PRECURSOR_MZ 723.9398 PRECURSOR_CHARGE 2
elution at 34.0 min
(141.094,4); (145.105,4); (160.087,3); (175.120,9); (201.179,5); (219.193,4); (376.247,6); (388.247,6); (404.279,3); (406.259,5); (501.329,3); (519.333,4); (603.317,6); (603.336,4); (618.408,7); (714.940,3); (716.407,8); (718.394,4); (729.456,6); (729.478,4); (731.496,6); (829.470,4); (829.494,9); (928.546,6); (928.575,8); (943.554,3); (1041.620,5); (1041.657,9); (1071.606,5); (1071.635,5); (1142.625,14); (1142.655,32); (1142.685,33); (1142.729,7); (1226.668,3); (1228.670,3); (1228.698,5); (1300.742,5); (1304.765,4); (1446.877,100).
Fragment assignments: y1 175.12, b1 406.26, b2-H2O 501.33, y7 603.32, b3 618.41, parent-H2O^2+ 714.94, y8 716.41, b4 731.50, y9 829.49, y10 928.55, y11 1041.66
Proposed sequence: (itraq8)-TLVLIGASGVGR, 0.90
Molecular formula: C57[13C]7H115N18[15N]O18
Monoisotopic mass: 1445.8873 Da
Error: -15.3 ppm
Bonds covered: 6 of 11
Protein match: 55 kDa erythrocyte membrane protein (Mpp1, P70290)
Location: 284-295
Precursor neutral mass: 1445.865 Da
Residues whose order the peaks leave open: G6-G11

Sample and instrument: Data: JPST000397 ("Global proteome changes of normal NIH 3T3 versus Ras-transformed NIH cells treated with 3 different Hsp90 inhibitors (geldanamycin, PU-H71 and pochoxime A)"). In terms of species, the sample is from Mus musculus. The digesting enzyme was trypsin. For these measurements the instrument was TripleTOF 5600.